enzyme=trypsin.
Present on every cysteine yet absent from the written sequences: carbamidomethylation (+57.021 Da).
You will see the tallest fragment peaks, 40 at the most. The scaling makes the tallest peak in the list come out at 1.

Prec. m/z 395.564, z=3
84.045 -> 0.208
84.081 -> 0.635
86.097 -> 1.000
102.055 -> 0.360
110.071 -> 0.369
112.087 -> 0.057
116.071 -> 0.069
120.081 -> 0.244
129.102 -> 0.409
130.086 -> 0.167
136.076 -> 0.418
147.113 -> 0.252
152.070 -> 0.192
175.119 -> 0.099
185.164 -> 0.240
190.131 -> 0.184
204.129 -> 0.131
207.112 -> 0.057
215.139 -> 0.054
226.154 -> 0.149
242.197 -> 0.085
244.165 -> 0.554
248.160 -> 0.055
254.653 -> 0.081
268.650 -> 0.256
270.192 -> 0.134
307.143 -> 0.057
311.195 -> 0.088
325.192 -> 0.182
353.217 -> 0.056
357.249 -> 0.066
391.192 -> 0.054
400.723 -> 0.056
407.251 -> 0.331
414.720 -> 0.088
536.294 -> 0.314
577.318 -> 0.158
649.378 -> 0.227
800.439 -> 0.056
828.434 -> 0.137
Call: none found
Observed mass: 1183.670 Da